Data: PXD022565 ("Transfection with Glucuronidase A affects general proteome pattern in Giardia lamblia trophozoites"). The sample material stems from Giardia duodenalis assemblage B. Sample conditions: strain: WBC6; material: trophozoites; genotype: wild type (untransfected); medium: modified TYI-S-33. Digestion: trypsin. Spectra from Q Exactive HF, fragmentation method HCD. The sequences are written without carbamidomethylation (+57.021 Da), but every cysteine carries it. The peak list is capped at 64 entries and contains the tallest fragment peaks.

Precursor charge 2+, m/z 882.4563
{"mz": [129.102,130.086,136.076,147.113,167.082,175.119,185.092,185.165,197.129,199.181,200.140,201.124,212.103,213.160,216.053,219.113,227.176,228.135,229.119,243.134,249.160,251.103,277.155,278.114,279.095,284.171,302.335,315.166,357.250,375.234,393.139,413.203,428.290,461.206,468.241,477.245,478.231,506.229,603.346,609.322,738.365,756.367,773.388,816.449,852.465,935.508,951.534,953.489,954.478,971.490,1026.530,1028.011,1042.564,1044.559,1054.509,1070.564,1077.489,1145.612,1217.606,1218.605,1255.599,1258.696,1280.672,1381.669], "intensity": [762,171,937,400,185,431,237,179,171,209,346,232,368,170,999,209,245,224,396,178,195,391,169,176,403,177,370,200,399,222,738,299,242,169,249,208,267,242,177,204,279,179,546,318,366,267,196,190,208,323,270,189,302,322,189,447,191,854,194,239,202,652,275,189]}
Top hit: DYNIITNDVILDSLR
Reliability: 0.90
Modified residues: none | Calculated monoisotopic mass: 1762.9101 Da | Precursor error: -6.8 ppm | Cleavages seen: 8 of 14 | Observed mass: 1762.898 Da
Peak labels: 175.119 (y_1), 375.234 (y_3), 603.346 (y_5), 1044.559 (y_9), 1145.612 (y_10), 1258.696 (y_11), 279.095 (b_2), 393.139 (b_3), 506.229 (b_4), 816.449 (y_14-NH3++), 251.103 (a_2), 478.231 (a_4), 136.076 (imm Y)